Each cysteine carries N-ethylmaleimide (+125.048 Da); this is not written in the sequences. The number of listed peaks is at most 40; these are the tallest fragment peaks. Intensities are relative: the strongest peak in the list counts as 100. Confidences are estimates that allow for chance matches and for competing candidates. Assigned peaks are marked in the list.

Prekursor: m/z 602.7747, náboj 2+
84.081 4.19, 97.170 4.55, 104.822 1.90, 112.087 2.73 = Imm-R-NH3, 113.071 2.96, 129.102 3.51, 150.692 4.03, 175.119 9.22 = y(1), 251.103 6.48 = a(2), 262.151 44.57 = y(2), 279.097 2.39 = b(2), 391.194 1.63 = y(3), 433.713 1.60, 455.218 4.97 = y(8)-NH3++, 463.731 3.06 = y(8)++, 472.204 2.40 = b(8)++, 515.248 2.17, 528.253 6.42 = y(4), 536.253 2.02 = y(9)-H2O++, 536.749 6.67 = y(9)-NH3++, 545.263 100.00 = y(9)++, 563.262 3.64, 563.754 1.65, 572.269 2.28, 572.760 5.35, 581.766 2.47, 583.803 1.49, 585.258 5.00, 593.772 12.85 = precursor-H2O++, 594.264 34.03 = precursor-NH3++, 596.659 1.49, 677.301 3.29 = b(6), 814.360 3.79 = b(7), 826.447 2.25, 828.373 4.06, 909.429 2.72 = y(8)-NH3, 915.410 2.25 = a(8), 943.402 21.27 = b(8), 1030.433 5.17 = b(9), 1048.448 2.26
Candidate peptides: {"DYGGQRHESR": "very strong, 98%"}
Formula: C48H73N19O18 | Monoisotopic mass: 1203.5381 Da | Mass error: -2.7 ppm | Share of listed intensity explained: 83% | Bond coverage: 6 of 9 | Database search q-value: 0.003 | Precursor neutral mass: 1203.535 Da

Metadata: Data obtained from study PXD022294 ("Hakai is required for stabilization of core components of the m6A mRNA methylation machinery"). Derived from Drosophila melanogaster. Conditions of this sample: strain: S2R+; material: cells; genotype: control knockdown (lacZ dsRNA). Digestion of the proteins employed trypsin. The instrument was Q Exactive Plus, and the fragmentation method was HCD.